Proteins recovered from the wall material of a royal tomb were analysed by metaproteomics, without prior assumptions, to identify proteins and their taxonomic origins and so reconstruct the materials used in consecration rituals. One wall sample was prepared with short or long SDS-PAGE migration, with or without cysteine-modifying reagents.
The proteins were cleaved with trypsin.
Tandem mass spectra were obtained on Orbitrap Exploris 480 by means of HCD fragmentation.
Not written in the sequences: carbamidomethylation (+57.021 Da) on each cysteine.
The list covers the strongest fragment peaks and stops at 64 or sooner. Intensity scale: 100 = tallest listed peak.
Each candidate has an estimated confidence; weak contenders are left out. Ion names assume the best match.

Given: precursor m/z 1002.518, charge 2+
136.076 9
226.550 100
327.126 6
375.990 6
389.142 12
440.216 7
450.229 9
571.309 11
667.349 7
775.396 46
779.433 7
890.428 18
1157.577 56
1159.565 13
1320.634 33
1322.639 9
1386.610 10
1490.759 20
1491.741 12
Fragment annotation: 136.076 immonium Y | 450.229 y4 | 571.309 b6 | 775.396 y7 | 890.428 y8 | 1157.577 y11 | 1320.634 y12 | 1490.759 y14
Candidates: {"AISELGIYPAVDPLDSTSR": 0.90}
Theoretical neutral mass: 2003.0211 Da; Bonds covered: 7 of 18; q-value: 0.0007; Order not fixed by the main ion series: A1-L5, P9-V11, P13-D15, S16-R19